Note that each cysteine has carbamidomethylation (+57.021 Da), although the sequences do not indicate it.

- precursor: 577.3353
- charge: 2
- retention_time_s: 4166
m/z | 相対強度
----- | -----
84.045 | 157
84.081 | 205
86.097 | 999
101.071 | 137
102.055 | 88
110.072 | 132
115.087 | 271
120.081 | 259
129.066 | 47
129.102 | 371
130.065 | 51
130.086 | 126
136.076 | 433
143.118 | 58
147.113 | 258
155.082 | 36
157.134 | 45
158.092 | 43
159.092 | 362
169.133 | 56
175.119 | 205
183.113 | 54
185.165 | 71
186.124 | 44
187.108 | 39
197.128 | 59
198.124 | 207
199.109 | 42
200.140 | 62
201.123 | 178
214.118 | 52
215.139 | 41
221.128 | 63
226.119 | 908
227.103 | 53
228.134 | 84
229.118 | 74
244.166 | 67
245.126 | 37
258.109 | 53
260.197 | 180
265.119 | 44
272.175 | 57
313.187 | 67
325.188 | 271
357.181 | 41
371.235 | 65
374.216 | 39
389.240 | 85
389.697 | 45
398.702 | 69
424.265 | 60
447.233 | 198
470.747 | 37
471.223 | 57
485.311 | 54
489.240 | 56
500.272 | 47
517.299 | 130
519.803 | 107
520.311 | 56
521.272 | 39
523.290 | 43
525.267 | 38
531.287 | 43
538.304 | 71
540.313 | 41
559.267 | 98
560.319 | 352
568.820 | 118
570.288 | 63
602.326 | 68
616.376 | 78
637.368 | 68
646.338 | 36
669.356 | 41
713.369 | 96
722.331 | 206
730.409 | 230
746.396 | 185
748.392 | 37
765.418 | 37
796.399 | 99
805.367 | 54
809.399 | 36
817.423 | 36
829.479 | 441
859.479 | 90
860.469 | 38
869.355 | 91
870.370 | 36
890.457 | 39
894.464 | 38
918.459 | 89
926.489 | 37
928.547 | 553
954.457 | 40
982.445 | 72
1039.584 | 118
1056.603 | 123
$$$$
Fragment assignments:
ion	m/z
y1 +K	147.113
y2 +L	260.197
y3 +E	389.240
y4 +Q	517.299
y6 +NV	730.409
y7 +V	829.479
y8 +V	928.547
y9 +Q	1056.603
b2 +PQ	226.119
b3 +V	325.188
b5 +VN	538.304
b6 +V	637.368
b8 +QE	894.464
y1-H2O	129.102
y1-NH3	130.086
y4-NH3	500.272
y9-NH3	1039.584
y9-H2O^2+	519.803
b5-NH3	521.272
b7-NH3	748.392
a2	198.124
precursor-NH3^2+	568.820
int(VN-CO)	186.124
int(QV-CO)	200.140
int(VN)	214.118
int(QV)	228.134
int(QE)	258.109
int(VVN)	313.187
int(NVQE)	471.223
immonium E-H2O	84.045
immonium K-NH3	84.081
immonium L/I	86.097
immonium Q	101.071
immonium E	102.055
Matches:
1) PQVVNVQELK (almost certain)
Elemental formula: C51H88N14O16
Theoretical neutral mass: 1152.6503 Da
Bonds covered: 9 of 9
From protein: Nuclear pore complex protein Nup214 (NUP214, P35658)
Order taken from the database: none

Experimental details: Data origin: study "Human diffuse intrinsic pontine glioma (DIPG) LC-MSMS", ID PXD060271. Sample: Homo sapiens. Proteolysis: trypsin. Mass spectrometer: Q Exactive HF. Fragmentation method: HCD.